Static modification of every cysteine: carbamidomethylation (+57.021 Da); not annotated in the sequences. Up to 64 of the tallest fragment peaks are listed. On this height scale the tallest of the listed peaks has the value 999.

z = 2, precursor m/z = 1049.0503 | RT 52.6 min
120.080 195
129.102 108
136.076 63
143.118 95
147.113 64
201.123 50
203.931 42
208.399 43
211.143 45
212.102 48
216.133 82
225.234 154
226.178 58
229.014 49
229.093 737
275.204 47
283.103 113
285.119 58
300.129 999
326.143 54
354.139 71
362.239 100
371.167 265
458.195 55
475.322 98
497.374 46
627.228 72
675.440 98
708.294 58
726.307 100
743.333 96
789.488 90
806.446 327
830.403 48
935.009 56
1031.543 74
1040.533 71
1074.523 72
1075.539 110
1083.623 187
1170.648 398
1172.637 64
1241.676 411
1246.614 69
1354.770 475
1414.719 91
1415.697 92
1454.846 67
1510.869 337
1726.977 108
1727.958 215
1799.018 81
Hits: {"NNAASEGVLASFFNSLLSKK": 0.99}
Modified residues: none; Formula: C93H149N25O30; Theoretical neutral mass: 2096.0902 Da; Mass error: -2.0 ppm; Intensity explained: 71%; Bond coverage: 15 of 19; Protein match: Cytoplasmic dynein 1 light intermediate chain 2 (DYNC1LI2, O43237)
Explained peaks:
- 120.080: F immonium
- 129.102: y1-H2O
- 147.113: y1
- 201.123: SL internal
- 216.133: SK internal
- 229.093: b2
- 275.204: y2
- 283.103: b3-NH3
- 300.129: b3
- 354.139: b4-NH3
- 362.239: y3
- 371.167: b4
- 458.195: b5
- 475.322: y4
- 627.228: b7-NH3
- 675.440: y6
- 726.307: b8-NH3
- 743.333: b8
- 789.488: y7
- 935.009: y18^2
- 1040.533: precursor-NH3^2
- 1083.623: y9
- 1170.648: y10
- 1241.676: y11
- 1354.770: y12
- 1510.869: y14

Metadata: In terms of species, the sample is from Homo sapiens. Sample details: material: primary proximal tubular epithelial cells; method: SILAC spike-in (heavy reference), Q Exactive. The peptide ions were fragmented by HCD.